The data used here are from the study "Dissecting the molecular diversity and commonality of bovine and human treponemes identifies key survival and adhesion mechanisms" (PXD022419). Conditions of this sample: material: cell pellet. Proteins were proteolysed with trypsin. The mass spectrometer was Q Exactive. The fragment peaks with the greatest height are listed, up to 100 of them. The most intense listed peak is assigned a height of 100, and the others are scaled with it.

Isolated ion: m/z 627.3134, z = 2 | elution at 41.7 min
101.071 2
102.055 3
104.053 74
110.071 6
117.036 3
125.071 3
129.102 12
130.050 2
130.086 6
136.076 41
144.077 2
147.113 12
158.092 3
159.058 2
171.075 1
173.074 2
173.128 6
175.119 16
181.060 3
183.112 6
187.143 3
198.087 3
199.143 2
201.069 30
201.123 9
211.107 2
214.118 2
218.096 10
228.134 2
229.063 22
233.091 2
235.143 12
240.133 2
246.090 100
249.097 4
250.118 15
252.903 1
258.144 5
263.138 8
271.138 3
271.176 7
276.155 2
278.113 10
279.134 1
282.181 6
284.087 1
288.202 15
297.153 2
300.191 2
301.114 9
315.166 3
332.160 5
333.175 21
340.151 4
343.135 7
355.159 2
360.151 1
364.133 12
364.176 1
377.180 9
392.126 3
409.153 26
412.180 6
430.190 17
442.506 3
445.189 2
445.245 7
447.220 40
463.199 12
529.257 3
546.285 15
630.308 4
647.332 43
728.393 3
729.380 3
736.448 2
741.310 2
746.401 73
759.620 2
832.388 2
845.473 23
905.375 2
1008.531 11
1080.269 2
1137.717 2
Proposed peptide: MNYVVTVNGEK (confidence 99%)
Modified residues: none; Calculated mass: 1252.6122 Da; Mass error: +0.1 ppm; Protein: Lipoyl-binding domain-containing protein (HMPREF9195_01429, A0AA87NQK2); Order not shown by the fragments: M1-N2
Peak labels: b2 246.090 | M immonium 104.053 | y7 746.401 | y6 647.332 | Y immonium 136.076 | y4 447.220 | b3 409.153 | y8 845.473 | b2-NH3 229.063 | y3 333.175 | y4-NH3 430.190 | internal-NY-CO 250.118 | y5 546.285 | internal-YV-CO 235.143 | y1 147.113 | y1-H2O 129.102 | y9 1008.531 | internal-NY 278.113 | a2 218.096 | internal-NYV 377.180 | internal-NGE 301.114 | internal-VT 201.123 | internal-YV 263.138 | internal-VT-CO 173.128 | internal-VVT-H2O 282.181 | internal-VT-H2O 183.112 | y1-NH3 130.086 | y2-H2O 258.144 | y6-NH3 630.308 | y5-NH3 529.257 | y7-NH3 729.380 | y3-H2O 315.166 | y7-H2O 728.393 | E immonium 102.055 | b3-NH3 392.126 | internal-VNG 271.138 | internal-VV 199.143 | internal-VN 214.118 | internal-VVT 300.191 | y2 276.155